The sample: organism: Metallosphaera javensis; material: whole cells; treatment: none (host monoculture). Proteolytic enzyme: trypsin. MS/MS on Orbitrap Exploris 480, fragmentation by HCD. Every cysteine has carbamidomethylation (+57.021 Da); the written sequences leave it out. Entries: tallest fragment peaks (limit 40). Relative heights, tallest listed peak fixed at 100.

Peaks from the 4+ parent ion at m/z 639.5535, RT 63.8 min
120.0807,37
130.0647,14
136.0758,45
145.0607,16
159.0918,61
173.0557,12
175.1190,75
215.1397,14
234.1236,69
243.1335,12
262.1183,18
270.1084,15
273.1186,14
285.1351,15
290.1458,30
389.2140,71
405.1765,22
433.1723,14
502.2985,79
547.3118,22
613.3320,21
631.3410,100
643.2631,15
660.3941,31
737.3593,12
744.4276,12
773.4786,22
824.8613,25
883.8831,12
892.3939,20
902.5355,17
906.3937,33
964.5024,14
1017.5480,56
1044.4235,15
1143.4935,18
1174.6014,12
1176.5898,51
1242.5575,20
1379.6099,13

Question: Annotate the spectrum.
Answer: y5 = 631.3410, y4 = 502.2985, y1 = 175.1190, y3 = 389.2140, immonium W = 159.0918, y10 = 1176.5898, immonium Y = 136.0758, immonium F = 120.0807, b17²⁺ = 906.3937, y2 = 290.1458, b16²⁺ = 824.8613, y5-H2O = 613.3320, b12 = 1242.5575, b11 = 1143.4935, a2 = 145.0607, internal FH = 285.1351, b10 = 1044.4235, internal PDG = 270.1084, b5 = 643.2631, internal IE-CO = 215.1397, y8 = 964.5024, internal PDGY = 433.1723, y2-NH3 = 273.1186, b13 = 1379.6099, y6 = 744.4276, b2 = 173.0557, internal IE = 243.1335

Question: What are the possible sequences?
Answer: DGWFHSGDAAVVHPDGYIEIVDR
Confidence in the match: 0.99

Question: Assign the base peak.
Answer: The peak at m/z 631.3410 is assigned to y5, which represents the last 5 residues (EIVDR), charge 1+.